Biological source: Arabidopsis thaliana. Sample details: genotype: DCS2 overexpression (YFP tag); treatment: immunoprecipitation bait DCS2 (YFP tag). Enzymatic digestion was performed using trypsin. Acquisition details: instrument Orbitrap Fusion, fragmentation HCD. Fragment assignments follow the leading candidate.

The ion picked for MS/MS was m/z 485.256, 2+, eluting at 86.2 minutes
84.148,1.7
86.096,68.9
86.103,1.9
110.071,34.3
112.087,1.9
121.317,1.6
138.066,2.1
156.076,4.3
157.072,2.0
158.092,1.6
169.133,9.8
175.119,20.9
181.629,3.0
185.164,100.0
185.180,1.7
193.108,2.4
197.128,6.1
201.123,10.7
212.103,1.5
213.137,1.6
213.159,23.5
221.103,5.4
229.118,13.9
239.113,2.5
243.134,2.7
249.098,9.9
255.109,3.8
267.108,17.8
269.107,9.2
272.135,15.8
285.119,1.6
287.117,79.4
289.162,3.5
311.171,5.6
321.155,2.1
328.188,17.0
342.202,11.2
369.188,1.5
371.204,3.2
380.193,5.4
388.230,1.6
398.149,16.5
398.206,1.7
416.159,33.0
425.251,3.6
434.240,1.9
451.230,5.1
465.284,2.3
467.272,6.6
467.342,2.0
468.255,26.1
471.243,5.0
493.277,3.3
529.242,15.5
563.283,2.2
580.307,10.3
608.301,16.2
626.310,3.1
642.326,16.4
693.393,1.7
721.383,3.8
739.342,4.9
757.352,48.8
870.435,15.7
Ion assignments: 287.12: y2 +HM | 416.16: y3 +E | 529.24: y4 +I | 642.33: y5 +L | 757.35: y6 +D | 870.44: y7 +L | 213.16: b2 +VL | 328.19: b3 +D | 269.11: y2-H2O | 398.15: y3-H2O | 739.34: y6-H2O | 185.16: a2 | 201.12: internal-LD-CO | 229.12: internal-LD | 239.11: internal-EH-CO | 243.13: internal-IE | 249.10: internal-EH-H2O | 267.11: internal-EH | 342.20: internal-LDL | 380.19: internal-IEH | 471.24: internal-DLIE | 493.28: internal-LIEH | 86.10: imm L/I | 110.07: imm H
Likeliest peptide: VLDLIEHM
Assignment confidence: 0.99
Runners-up: none close
Modifications: none | Molecular formula: C43H72N10O13S | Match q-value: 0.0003 | Peptide ends: one end was not made by the enzyme | Stretches of unproven order: H7-M8